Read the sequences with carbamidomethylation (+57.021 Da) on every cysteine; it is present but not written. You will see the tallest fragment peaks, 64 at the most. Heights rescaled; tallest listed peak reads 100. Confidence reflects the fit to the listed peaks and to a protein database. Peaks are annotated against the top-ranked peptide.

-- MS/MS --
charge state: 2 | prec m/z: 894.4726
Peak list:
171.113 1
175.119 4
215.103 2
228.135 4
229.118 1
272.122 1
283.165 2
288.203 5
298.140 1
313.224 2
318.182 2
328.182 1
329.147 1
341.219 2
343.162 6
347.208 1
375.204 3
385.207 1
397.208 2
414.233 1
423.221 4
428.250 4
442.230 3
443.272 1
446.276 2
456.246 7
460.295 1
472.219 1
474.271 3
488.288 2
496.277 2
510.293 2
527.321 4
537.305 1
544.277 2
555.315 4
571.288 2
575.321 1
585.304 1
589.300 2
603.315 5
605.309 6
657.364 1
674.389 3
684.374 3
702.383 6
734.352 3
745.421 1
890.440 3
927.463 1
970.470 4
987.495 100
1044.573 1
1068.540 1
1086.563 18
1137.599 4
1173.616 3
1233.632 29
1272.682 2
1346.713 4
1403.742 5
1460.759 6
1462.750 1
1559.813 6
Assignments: 175.119 (y1 +R); 288.203 (y2 +L); 605.309 (y5 +GME); 734.352 (y6 +E); 890.440 (y8 +GV); 987.495 (y9 +P); 1086.563 (y10 +V); 1233.632 (y11 +F); 1346.713 (y12 +L); 1403.742 (y13 +G); 1460.759 (y14 +G); 215.103 (b2 +VD); 385.207 (b4 +LG); 442.230 (b5 +G); 555.315 (b6 +L); 702.383 (b7 +F); 970.470 (y9-17); 537.305 (b6-18); 684.374 (b7-18); 414.233 (a5); 527.321 (a6); 674.389 (a7); 171.113 (int. LG); 228.135 (int. LGG); 229.118 (int. DL); 318.182 (int. GLF); 341.219 (int. LGGL); 343.162 (int. DLGG); 375.204 (int. GGLF)
Top candidate: VDLGGLFVPGVEGMELR (confidence 99%)
Formula: C80H130N20O24S
Monoisotopic mass: 1786.9288 Da
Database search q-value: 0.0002
Protein match: DUF3710 domain-containing protein (SRIMR7_09885, A0ABY3YWY0)
Species: Streptomyces rimosus
Precursor neutral mass: 1786.931 Da
Stretches of unproven order: V1-D2, G10-V11, G13-E15

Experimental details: Material from Streptomyces rimosus subsp. rimosus was analysed. Recorded for this sample: material: cells. Protein digestion was performed with trypsin. MS instrument: Q Exactive HF. Fragment peaks have been charge-reduced to 1+ wherever their charge could be determined.